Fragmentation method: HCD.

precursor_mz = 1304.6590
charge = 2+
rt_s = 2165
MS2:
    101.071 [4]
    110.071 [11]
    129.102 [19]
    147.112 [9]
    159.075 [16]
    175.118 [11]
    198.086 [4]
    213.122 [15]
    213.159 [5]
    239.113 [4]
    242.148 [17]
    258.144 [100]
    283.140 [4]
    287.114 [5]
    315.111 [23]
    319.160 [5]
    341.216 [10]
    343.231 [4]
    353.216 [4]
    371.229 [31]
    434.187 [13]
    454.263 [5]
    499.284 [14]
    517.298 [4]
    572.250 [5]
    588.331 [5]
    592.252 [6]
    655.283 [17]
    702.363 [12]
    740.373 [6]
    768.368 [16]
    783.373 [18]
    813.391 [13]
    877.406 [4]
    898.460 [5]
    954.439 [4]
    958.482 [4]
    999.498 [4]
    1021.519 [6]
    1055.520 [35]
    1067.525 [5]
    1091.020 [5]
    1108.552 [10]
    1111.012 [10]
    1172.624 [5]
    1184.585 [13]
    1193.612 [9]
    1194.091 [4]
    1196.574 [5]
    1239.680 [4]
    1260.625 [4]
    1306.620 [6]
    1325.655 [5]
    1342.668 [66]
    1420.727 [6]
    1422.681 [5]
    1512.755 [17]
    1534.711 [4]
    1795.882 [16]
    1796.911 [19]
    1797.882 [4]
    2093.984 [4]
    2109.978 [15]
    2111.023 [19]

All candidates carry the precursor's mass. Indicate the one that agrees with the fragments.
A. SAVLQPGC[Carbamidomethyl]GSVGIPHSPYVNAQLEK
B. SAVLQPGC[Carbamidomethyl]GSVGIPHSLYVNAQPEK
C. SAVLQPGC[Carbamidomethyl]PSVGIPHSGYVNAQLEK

Choice C (SAVLQPGC[Carbamidomethyl]PSVGIPHSGYVNAQLEK). Ion types: b and y; matched: 10 for A, 8 for B and 14 for C.

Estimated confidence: 99%
Explained peaks: 101.07 is immonium Q, 110.07 is immonium H, 129.10 is y1-H2O+, 147.11 is y1+, 159.08 is b2+, 213.16 is internal-VL, 242.15 is internal-LQ, 258.14 is b3+, 283.14 is internal-QPG, 315.11 is internal-PGC[Carbamidomethyl], 341.22 is internal-VLQ, 343.23 is a4+, 353.22 is b4-H2O+, 371.23 is b4+, 454.26 is internal-PSVGI, 499.28 is b5+, 517.30 is y4+, 588.33 is y5+, 702.36 is y6+, 813.39 is b8+, 898.46 is y17++, 1021.52 is y9+, 1055.52 is y20++, 1108.55 is y10+, 1111.01 is y21-NH3++, 1325.66 is y12-NH3+, 1342.67 is y12+, 1512.76 is y14+